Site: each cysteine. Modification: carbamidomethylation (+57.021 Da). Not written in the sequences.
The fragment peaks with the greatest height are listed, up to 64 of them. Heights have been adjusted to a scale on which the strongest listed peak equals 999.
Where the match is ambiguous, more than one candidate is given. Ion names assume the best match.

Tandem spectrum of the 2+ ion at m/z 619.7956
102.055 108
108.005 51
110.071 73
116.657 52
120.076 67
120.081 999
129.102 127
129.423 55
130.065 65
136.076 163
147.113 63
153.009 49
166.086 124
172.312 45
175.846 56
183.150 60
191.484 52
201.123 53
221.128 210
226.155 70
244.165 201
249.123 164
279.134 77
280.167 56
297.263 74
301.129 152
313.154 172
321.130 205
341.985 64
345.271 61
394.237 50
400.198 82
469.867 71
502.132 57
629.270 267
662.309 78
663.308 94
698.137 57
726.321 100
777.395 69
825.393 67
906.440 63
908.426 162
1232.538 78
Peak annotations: 166.086 = y1 | 313.154 = y2 | 301.129 = b2 | 400.198 = b3 | 629.270 = b5 | 726.321 = b6 | 825.393 = b7 | 908.426 = b8-H2O | 201.123 = internal-VT | 221.128 = internal-TF-CO | 249.123 = internal-TF | 110.071 = imm(H) | 120.081 = imm(F) | 136.076 = imm(Y)
Top candidate: YHVNDPVTFF
Conf.: 0.99
Modified residues: none
Backbone bonds with an ion: 7 of 9
Organism: Mycobacterium tuberculosis
Observed mass: 1237.577 Da
Residues whose order the peaks leave open: Y1-H2, N4-D5

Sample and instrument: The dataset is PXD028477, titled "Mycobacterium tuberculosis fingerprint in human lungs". Organisms in this study: Homo sapiens and Mycobacterium tuberculosis H37Rv. Sample details: material: exhaled breath condensate; extract: total protein, trypsin digest. Protease for the digest: trypsin. Spectra from Q Exactive HF-X.